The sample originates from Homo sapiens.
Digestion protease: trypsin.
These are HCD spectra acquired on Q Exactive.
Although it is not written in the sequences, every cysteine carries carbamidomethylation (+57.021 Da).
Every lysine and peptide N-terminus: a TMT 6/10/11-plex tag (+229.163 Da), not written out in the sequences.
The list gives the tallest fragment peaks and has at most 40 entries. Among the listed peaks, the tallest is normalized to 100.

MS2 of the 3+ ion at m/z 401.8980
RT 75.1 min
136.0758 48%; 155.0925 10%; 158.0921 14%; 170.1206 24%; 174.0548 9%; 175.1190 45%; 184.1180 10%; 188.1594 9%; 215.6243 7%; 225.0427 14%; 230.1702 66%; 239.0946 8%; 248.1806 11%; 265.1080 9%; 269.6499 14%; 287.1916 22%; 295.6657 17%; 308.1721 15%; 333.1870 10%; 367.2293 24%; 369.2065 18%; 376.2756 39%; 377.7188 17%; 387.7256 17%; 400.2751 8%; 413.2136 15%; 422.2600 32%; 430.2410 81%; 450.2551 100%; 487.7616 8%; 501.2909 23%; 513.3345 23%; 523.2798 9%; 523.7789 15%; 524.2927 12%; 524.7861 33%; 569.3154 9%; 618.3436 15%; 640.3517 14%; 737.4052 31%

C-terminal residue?
R, that is, arginine.

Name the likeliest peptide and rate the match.
GYPARPSAR (confident, 99%)

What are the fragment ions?
| m/z | ion |
|---|---|
| 175.1190 | y1 |
| 333.1870 | y3 |
| 430.2410 | y4 |
| 215.6243 | y4++ |
| 377.7188 | y7++ |
| 287.1916 | b1 |
| 450.2551 | b2 |
| 618.3436 | b4 |
| 387.7256 | b5++ |
| 158.0921 | y1-NH3 |
| 413.2136 | y4-NH3 |
| 569.3154 | y5-NH3 |
| 640.3517 | y6-NH3 |
| 737.4052 | y7-NH3 |
| 369.2065 | y7-NH3++ |
| 422.2600 | a2 |
| 136.0758 | imm. Y |
| 230.1702 | tag ion |

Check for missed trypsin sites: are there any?
Missed sites: 0.

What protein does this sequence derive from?
EMILIN-2 (EMILIN2, Q9BXX0), residues 35 to 43.